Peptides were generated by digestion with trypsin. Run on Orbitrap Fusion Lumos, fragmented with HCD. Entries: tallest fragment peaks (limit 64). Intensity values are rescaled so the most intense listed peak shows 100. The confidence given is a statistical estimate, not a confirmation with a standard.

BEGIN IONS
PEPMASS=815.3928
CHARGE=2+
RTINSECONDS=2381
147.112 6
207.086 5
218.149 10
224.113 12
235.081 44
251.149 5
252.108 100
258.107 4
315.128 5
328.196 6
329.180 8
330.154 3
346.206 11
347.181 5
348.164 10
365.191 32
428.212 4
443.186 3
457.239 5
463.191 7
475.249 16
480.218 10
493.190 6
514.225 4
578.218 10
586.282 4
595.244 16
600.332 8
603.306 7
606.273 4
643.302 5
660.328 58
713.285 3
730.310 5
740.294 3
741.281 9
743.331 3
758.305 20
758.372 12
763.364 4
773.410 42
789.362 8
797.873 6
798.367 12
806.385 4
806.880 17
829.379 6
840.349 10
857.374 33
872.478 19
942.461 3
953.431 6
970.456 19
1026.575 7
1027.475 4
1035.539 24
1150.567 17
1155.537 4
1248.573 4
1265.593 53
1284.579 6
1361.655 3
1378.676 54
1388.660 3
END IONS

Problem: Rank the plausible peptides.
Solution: NHLDDYVIGQEQAK - confident, 99%

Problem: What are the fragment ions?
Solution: b2 = 252.108, y6 = 660.328, y12 = 1378.676, y11 = 1265.593, b2-17 = 235.081, y7 = 773.410, b7 = 857.374, b3 = 365.191, y9 = 1035.539, b6 = 758.305, y8 = 872.478, b8 = 970.456, y10 = 1150.567, precursor-17^2 = 806.880, y4 = 475.249, b5 = 595.244, y13^2 = 758.372, a2 = 224.113, y3 = 346.206, b5-17 = 578.218, y2 = 218.149, b3-17 = 348.164, b4 = 480.218, b7-17 = 840.349, b6-17 = 741.281, y3-17 = 329.180, b4-17 = 463.191, y5 = 603.306, a7 = 829.379, y3-18 = 328.196, b8-17 = 953.431, internal DDYV = 493.190, b11 = 1284.579, y1 = 147.112, internal HL = 251.149, b3-18 = 347.181, y4-18 = 457.239, y6-17 = 643.302, a6 = 730.310, internal GQE = 315.128, precursor-18^2 = 806.385, b10 = 1155.537, y5-17 = 586.282, y11-17 = 1248.573, b9 = 1027.475, internal IGQE = 428.212, internal QE = 258.107, y12-17 = 1361.655, a8 = 942.461, internal GQEQ = 443.186, b6-18 = 740.294

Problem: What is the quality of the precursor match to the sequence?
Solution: Calculated m/z 815.3970 implies an error of -5.2 ppm.

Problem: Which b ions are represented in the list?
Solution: b2, b3, b4, b5, b6, b7, b8, b9, b10 and b11.